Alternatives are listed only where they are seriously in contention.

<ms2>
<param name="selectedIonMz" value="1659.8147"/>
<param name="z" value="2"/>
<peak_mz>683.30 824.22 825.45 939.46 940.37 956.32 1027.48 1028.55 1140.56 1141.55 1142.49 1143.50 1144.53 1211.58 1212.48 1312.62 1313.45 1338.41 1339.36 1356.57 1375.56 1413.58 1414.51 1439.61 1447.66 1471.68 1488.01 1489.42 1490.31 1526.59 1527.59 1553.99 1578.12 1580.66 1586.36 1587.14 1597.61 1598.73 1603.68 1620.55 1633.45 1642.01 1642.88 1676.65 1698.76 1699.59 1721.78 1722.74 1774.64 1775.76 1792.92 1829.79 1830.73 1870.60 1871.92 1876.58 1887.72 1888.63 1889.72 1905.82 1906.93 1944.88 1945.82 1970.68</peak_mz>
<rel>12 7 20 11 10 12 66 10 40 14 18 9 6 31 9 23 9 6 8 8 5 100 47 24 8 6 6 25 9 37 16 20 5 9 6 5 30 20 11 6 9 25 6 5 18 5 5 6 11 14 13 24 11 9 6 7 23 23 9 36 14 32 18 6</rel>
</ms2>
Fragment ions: y7 (683.30), y9 (825.45), y11 (1027.48), y12 (1140.56), y13 (1211.58), y14 (1312.62), y15 (1413.58), y16 (1526.59), y17 (1597.61), y18 (1698.76), y19 (1829.79), y20 (1944.88), y31^2 (1553.99), b9 (956.32), b14 (1489.42), b15 (1620.55), b16 (1721.78), b17 (1792.92), b18 (1905.82), y17-NH3 (1580.66), b8-NH3 (824.22), b9-NH3 (939.46), b11-H2O (1142.49), b13-H2O (1356.57), b14-H2O (1471.68), b15-NH3 (1603.68), b17-H2O (1774.64), b17-NH3 (1775.76), b18-H2O (1887.72), y11+i (1028.55), y12+i (1141.55), y13+i (1212.48), y14+i (1313.45), y15+i (1414.51), b14+i (1490.31), y16+i (1527.59), y17+i (1598.73), y18+i (1699.59), b16+i (1722.74), y19+i (1830.73), b18-H2O+i (1888.63), b18+i (1906.93), y20+i (1945.82)
Candidate: LVNDANTLDGFTLDMTAITTAISDAASAYSGAK, probability 0.99
Molecular formula: C142H228N36O53S
Precursor mass error: +5.3 ppm
Cleavages seen: 14 of 32
Neutral mass: 3317.615 Da
Order not fixed by the main ion series: L1-V2, N3-D9, G10-L13, S23-D24, S27-K33

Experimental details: Species listed for the study: Bathymodiolus thermophilus and Bathymodiolus azoricus. Digestion of the proteins employed trypsin. The fragment scans are low resolution (about ±0.5 m/z).